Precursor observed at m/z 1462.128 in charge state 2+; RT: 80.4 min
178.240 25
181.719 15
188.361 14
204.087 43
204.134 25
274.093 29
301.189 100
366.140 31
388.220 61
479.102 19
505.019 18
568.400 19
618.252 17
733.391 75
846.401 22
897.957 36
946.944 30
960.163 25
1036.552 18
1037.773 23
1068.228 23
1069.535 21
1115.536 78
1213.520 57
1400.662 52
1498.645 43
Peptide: GYSYFTGSS[Phospho]PPLSPSTPSES[Phospho]PTFSPGK picked at isotope +1 (50%) or GYSYFTGS[Phospho]SPPLSPSTPSES[Phospho]PTFSPGK picked at isotope +1 (10%) or GYSYFT[Phospho]GSSPPLSPSTPSES[Phospho]PTFSPGK picked at isotope +1 (5%) or GYSYFTGSS[Phospho]PPLSPSTPS[Phospho]ESPTFSPGK picked at isotope +1 (5%)
Observed mass: 2922.241 Da (M+1 peak)
Fragment matches, taking the likeliest candidate:
* 204.134 = y2
* 301.189 = y3
* 388.220 = y4
* 733.391 = y7
* 1213.520 = y11
* 1498.645 = y14
* 946.944 = y18++
* 618.252 = b5
* 1115.536 = y11-H3PO4
* 1400.662 = y14-H3PO4
* 897.957 = y18-H3PO4++

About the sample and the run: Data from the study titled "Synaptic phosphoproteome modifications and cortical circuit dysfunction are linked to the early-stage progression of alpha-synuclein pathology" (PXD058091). Origin (species): Mus musculus. Recorded for this sample: strain: C57; material: sensorimotor cortex homogenate; treatment: alpha-synuclein preformed fibrils; time: 3 months post-injection; extract: phosphopeptide enrichment (PolyMAC). The proteins had been digested by trypsin. The peptide ions were fragmented by HCD; the mass spectrometer was Orbitrap Fusion Lumos.